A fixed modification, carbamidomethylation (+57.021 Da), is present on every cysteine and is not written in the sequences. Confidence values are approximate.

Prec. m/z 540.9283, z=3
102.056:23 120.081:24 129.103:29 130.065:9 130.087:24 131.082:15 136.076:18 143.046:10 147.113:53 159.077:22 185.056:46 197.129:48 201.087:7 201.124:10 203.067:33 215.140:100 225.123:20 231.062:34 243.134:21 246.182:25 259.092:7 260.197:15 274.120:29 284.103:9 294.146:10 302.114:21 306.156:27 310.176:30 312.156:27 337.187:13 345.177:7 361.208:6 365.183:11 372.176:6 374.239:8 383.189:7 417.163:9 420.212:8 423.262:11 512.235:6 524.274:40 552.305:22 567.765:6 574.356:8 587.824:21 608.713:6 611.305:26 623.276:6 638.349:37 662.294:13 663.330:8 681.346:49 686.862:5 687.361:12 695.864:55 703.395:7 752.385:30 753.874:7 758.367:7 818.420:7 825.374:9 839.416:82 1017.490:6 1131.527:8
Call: DDDTTRVDESLNIK, 99%
Formula: C65H109N19O29
Mass error: -0.5 ppm
Intensity explained: 27%
Taxon: Homo sapiens
Peak identities: immonium E (102.056), y1-H2O (129.103), y1-NH3 (130.087), y1 (147.113), a2 (203.067), b2 (231.062), y2 (260.197), y3 (374.239), y5 (574.356), y10++ (587.824), y11++ (638.349), y12-H2O++ (686.862), y12++ (695.864), y6 (703.395), y7 (818.420)
Probably co-isolated: ELSAEELYK/2 at m/z 541.28, with b2 (243.134), y2 (310.176), y3 (423.262), y4 (552.305), y5 (681.346), y6 (752.385), y7 (839.416)

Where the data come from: Taxon: Homo sapiens. Experimental condition: material: colorectal tissue, microdissected cells (FFPE); clinical group: adenoma. The sample was digested using trypsin. Fragmentation method: HCD.